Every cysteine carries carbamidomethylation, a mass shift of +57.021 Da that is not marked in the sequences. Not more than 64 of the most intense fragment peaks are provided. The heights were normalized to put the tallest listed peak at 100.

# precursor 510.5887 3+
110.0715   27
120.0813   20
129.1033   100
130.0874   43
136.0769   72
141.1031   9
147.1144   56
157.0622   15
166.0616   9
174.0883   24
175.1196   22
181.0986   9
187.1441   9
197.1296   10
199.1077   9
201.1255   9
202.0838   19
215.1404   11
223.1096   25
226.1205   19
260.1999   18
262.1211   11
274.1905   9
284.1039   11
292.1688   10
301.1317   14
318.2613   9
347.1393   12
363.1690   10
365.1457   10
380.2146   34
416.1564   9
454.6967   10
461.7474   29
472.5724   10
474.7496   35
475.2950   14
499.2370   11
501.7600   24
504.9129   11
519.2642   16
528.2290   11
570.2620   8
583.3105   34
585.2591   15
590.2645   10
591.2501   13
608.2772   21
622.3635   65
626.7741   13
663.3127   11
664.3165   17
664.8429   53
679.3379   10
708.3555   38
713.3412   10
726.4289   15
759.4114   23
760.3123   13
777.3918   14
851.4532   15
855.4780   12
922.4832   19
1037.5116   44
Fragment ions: y1 +K 147.1144, y2 +L 260.1999, y4 +NT 475.2950, y5 +F 622.3635, y6 +H 759.4114, y6^2 380.2146, y7 +Y 922.4832, y7^2 461.7474, y8 +D 1037.5116, y8^2 519.2642, y9^2 +K 583.3105, y10^2 +Y 664.8429, y11^2 +S 708.3555, y11^3 472.5724, b2 +NS 202.0838, b3 +Y 365.1457, b5 +KD 608.2772, b7^2 +YH 454.6967, b8^2 +F 528.2290, b9^2 +N 585.2591, y1-H2O 129.1033, y1-NH3 130.0874, b3-H2O 347.1393, b5-H2O 590.2645, b5-NH3 591.2501, b10-H2O^2 626.7741, a2 174.0883, prec-NH3^3 504.9129, int(TL-CO) 187.1441, int(TL-H2O) 197.1296, int(TL) 215.1404, int(FN) 262.1211, int(YK) 292.1688, int(YH) 301.1317, int(FNT) 363.1690, int(YKDY) 570.2620, imm. H 110.0715, imm. F 120.0813, imm. Y 136.0769
Proposed sequence: NSYKDYHFNTLK
Chance of being right: 0.99
Precursor mass error: +8.6 ppm; Stretches of unproven order: none

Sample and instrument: Enzymatic digestion was performed using trypsin. Fragmentation was carried out by HCD, with Orbitrap Fusion Lumos as the instrument.